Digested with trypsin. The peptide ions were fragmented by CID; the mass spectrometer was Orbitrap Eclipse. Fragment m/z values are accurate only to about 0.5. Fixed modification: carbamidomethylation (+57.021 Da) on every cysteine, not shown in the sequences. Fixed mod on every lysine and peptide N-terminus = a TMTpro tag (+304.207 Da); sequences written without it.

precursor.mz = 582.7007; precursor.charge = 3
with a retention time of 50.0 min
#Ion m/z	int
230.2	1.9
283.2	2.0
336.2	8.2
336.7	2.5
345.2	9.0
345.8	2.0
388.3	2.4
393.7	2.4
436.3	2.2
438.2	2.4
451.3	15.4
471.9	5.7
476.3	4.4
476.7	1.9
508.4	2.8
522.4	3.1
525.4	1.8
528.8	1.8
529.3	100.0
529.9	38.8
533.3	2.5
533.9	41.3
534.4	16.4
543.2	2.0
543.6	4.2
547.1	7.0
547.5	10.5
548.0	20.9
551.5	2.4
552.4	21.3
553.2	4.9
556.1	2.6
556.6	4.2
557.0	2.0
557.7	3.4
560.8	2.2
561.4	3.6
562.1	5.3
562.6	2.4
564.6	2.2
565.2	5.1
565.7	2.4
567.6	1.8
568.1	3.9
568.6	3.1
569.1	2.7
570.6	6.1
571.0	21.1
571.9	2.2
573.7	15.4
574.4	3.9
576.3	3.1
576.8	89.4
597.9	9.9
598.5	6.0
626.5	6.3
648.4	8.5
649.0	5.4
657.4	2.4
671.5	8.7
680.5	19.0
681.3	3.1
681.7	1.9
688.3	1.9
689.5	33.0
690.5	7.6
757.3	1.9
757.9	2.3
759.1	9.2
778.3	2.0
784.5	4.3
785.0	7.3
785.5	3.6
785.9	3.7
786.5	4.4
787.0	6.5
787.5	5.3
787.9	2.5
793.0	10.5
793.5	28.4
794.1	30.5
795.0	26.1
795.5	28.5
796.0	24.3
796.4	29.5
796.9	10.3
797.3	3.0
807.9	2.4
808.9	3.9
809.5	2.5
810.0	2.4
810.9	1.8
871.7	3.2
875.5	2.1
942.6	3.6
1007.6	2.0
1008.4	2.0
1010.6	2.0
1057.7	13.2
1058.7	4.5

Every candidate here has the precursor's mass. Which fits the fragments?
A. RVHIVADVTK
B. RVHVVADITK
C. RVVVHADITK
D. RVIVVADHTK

D
Matched b and y fragment ions: 8 for A, 8 for B, 5 for C and 15 for D.

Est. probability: 0.99
Matched peaks:
* 451.3 = y1
* 552.4 = y2
* 689.5 = y3
* 345.2 = y3^2
* 875.5 = y5
* 871.7 = b5
* 942.6 = b6
* 1057.7 = b7
* 529.3 = b7^2
* 597.9 = b8^2
* 648.4 = b9^2
* 534.4 = y2-H2O
* 671.5 = y3-H2O
* 786.5 = y4-H2O
* 576.8 = prec-H2O^3
* 553.2 = y2+i
* 690.5 = y3+i
* 1058.7 = b7+i